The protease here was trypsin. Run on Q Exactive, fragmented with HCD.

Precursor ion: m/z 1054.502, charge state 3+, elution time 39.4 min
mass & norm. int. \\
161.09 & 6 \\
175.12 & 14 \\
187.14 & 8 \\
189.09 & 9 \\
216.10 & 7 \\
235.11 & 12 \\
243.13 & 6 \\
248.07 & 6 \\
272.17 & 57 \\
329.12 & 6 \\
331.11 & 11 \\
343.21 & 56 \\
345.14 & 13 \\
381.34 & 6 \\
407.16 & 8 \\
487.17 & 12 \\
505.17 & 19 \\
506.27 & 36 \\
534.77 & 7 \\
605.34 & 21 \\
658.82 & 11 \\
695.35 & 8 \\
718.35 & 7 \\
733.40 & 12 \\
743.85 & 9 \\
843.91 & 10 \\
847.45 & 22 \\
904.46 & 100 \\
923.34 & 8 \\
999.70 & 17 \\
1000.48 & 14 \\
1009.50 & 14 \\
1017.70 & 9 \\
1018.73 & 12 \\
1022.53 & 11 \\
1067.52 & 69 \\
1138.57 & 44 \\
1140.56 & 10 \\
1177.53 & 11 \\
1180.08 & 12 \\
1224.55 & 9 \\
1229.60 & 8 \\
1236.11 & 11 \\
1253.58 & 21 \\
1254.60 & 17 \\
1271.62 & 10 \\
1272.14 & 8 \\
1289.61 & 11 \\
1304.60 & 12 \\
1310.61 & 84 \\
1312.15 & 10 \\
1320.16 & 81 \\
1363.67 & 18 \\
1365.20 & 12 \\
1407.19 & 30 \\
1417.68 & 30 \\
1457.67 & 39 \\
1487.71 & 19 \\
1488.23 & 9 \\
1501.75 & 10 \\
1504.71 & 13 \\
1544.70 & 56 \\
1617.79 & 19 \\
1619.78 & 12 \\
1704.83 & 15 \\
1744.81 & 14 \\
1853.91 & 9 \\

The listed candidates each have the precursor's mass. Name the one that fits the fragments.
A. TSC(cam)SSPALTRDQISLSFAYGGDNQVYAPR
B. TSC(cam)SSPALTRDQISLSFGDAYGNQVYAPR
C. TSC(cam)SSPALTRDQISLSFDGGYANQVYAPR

B
For the b and y ions, the match counts are 22 for A, 26 for B and 23 for C.

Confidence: high, 99%
Matched peaks: 175.12 y1+ +R, 272.17 y2+ +P, 343.21 y3+ +A, 506.27 y4+ +Y, 605.34 y5+ +V, 733.40 y6+ +Q, 847.45 y7+ +N, 904.46 y8+ +G, 1067.52 y9+ +Y, 1138.57 y10+ +A, 1253.58 y11+ +D, 1310.61 y12+ +G, 1457.67 y13+ +F, 1544.70 y14+ +S, 1744.81 y16+ +SL, 1236.11 y22++, 1271.62 y23++ +A, 1320.16 y24++ +P, 1363.67 y25++ +S, 1407.19 y26++ +S, 189.09 b2+ +TS, 1304.60 b12+, 1417.68 b13+ +I, 1504.71 b14+ +S, 1617.79 b15+ +L, 1704.83 b16+ +S, 331.11 b3-H2O+, 505.17 b5-H2O+, 1487.71 b14-NH3+, 743.85 b14-H2O++, 843.91 b16-H2O++, 161.09 a2+, 235.11 int(SF), 248.07 int(SC(cam)), 407.16 int(SFGD)